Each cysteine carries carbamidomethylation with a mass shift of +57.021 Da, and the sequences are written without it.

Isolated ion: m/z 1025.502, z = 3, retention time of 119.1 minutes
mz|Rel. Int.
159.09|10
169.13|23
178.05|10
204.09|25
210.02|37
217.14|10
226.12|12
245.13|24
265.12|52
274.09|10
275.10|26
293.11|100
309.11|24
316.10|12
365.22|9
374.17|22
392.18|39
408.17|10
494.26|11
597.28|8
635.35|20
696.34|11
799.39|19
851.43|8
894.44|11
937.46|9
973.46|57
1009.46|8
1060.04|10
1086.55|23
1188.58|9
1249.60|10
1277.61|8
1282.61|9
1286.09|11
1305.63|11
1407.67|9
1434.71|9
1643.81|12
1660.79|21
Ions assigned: y3+ +AFK 365.22 | y4+ +E 494.26 | y7+ +GTF 799.39 | y9+ +SS 973.46 | y10+ +I 1086.55 | y11+ +Y 1249.60 | y13+ +AN 1434.71 | y15+ +PE 1660.79 | b2+ +EY 293.11 | b3+ +V 392.18 | b2-H2O+ 275.10 | b3-H2O+ 374.17 | b23-NH3++ 1282.61 | a2+ 265.12 | internal QP 226.12 | internal PSLSIH 635.35
Best match: EYVLPSLSIHM(ox)QPEANYISSGTFEAFK, strong
Mods: oxidation on M11 | Chemical formula: C140H208N32O44S | Bonds covered: 10 of 26 | Organism: Salmo salar | Neutral mass: 3073.484 Da

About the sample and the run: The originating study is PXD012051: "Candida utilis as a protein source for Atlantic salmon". This one is from Salmo salar. Conditions of this sample: material: blood plasma. The digest was prepared with trypsin. Instrument of acquisition: Q Exactive.